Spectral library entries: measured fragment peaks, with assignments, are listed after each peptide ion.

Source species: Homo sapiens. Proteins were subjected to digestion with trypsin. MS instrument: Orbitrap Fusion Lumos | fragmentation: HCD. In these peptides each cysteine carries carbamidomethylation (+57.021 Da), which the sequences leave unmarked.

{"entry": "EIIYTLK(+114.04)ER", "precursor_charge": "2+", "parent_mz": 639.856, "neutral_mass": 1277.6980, "peak_list": [[114.048, 6], [120.081, 7], [124.523, 6], [128.501, 6], [129.102, 12], [136.075, 11, "immonium Y"], [142.389, 6], [175.120, 9, "y1+"], [178.219, 69], [214.764, 8], [215.139, 39, "a2+"], [217.004, 8], [243.134, 27, "b2+"], [249.161, 13], [546.298, 15, "y3+"], [644.386, 10], [659.380, 22, "y4+"], [760.431, 68, "y5+"], [777.435, 11], [922.463, 12], [923.492, 100, "y6+"], [1036.581, 41, "y7+"], [1168.527, 8]]}
Posterior probability: 0.99

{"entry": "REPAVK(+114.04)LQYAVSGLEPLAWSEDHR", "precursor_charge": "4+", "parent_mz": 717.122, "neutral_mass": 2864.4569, "peak_list": [[159.092, 16, "immonium W"], [175.119, 10, "y1+"], [178.204, 25], [178.223, 85], [183.148, 14], [186.087, 12, "y4+++"], [208.095, 15], [225.124, 22], [242.150, 64, "internal LQ"], [282.179, 11], [283.145, 10], [286.149, 15, "b2+"], [299.172, 49], [312.179, 51, "y2+"], [384.261, 18], [387.186, 11, "internal SGLE"], [406.670, 15, "y6-NH3++"], [412.257, 16], [429.208, 10], [454.243, 23, "b4+"], [553.310, 66, "b5+"], [555.773, 42, "y9++"], [556.267, 34, "y15+++"], [561.272, 13], [570.336, 30], [578.298, 20], [587.280, 11], [611.285, 11, "y10-H2O++"], [643.281, 42, "y5+"], [748.869, 16, "y13++"], [749.368, 26, "y13++ M+1"], [795.434, 16, "b6+"], [798.404, 13, "y14++"], [798.901, 16, "y14++ M+1"], [813.958, 16, "b14++"], [829.363, 66, "y6+"], [833.921, 14, "y15++"], [834.409, 12], [878.467, 26, "b15++"], [878.977, 37], [879.457, 15], [900.396, 57, "y7+"], [915.448, 21, "y16++"], [958.554, 31], [972.442, 11], [979.992, 12], [991.535, 12], [1012.498, 13], [1013.484, 22, "y8+"], [1014.478, 22, "y8+ M+1"], [1021.973, 14], [1036.580, 11, "b8+"], [1056.991, 18], [1057.484, 27], [1089.502, 12], [1106.519, 20], [1107.014, 32], [1110.532, 100, "y9+"], [1155.579, 25], [1163.548, 14], [1171.573, 13], [1191.569, 32], [1239.587, 22, "y10+"], [1247.583, 16]]}
Posterior probability: 0.99

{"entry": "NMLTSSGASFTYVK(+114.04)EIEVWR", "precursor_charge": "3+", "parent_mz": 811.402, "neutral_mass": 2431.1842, "peak_list": [[159.091, 19, "immonium W"], [170.092, 41], [175.118, 15, "y1+"], [178.207, 95], [178.226, 100], [184.326, 12], [218.096, 43, "a2+"], [224.783, 12], [246.091, 29, "b2+"], [295.443, 14], [359.178, 34, "b3+"], [417.665, 15], [448.910, 16], [496.645, 15], [572.308, 31], [702.395, 15, "y5+"], [728.339, 38], [756.421, 16], [767.390, 15], [814.407, 19, "y6-NH3+"], [831.431, 29, "y6+"], [841.425, 34], [943.474, 19, "y15++"], [944.494, 19], [956.539, 21], [960.484, 16], [1037.519, 31, "y17++"], [1038.034, 20], [1073.567, 50, "y7+"], [1100.497, 20], [1172.644, 22, "y8+"], [1223.592, 21], [1335.702, 48, "y9+"], [1336.687, 26], [1436.768, 39, "y10+"], [1437.753, 31]]}
Posterior probability: 0.99